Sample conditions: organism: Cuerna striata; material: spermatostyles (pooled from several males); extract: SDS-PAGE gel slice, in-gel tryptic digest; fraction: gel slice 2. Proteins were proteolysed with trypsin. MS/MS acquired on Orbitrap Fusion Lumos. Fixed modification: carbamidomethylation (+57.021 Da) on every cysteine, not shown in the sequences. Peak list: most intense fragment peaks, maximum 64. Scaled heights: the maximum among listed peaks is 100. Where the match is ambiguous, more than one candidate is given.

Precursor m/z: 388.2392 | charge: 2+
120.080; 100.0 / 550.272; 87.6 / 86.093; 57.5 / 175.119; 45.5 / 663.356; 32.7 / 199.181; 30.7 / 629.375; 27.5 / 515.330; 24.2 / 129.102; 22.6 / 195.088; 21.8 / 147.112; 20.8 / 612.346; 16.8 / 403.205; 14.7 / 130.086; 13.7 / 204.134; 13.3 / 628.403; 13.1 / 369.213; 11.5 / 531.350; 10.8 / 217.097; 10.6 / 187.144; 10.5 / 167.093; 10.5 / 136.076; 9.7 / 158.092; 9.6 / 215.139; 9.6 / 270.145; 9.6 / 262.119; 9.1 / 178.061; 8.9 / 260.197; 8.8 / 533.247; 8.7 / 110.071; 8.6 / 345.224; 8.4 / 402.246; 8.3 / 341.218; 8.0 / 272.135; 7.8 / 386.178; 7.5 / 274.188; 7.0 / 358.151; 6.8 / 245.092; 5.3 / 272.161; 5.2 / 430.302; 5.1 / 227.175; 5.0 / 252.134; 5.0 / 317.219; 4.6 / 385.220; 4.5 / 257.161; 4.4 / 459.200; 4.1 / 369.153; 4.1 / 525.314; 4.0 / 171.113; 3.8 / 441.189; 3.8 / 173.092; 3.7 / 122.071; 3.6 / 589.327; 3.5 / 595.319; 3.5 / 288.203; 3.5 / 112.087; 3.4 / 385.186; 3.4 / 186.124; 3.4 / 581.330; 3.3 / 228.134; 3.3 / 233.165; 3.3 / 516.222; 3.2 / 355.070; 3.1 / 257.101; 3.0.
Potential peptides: {"FPTAVIK": 0.99}
Elemental formula: C38H62N8O9; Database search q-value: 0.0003
Fragment assignments:
  147.112 y1+
  260.197 y2+
  430.302 y4+
  531.350 y5+
  628.403 y6+
  129.102 y1-H2O+
  130.086 y1-NH3+
  252.134 internal PTA-H2O
  270.145 internal PTA
  272.161 internal TAV
  369.213 internal PTAV
  120.080 imm F